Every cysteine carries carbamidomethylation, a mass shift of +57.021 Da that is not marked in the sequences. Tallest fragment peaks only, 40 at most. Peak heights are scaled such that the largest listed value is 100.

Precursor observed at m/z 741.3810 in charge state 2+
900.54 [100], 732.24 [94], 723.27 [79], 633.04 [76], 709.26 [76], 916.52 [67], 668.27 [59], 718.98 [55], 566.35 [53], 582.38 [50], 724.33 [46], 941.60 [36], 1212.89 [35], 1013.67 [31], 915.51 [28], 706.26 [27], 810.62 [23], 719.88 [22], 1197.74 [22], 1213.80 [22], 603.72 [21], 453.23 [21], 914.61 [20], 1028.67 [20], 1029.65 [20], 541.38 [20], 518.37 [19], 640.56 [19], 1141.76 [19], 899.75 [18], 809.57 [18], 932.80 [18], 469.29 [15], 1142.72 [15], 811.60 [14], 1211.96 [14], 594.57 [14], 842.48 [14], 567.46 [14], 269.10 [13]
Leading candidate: HM(ox)ALLPYVK(+8)EEQ
Certainty: 60%
Lower-ranked matches: HMALLP(ox)YVK(+8)EEQ 40%
The doubt is over which residue is modified.
Protein match: Small ribosomal subunit protein bS18 (rpsR, A6QE49) | Residues: 69-80
Peak labels, assuming the first: 469.29 b4, 541.38 y4, 582.38 b5, 640.56 y5, 732.24 precursor-H2O(2+), 842.48 b7, 900.54 y7, 941.60 b8, 1013.67 y8, 1197.74 y10

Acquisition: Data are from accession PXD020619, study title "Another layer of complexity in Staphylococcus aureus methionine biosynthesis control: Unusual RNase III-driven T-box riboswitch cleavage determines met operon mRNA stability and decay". The sample was taken from Staphylococcus aureus subsp. aureus str. Newman. Experimental condition: strain: Newman; material: cells; medium: chemically defined medium without methionine; treatment: methionine addition after methionine deprivation; dose: 10 mM methionine. Digestion enzyme: trypsin. Fragment m/z values are accurate only to about 0.5.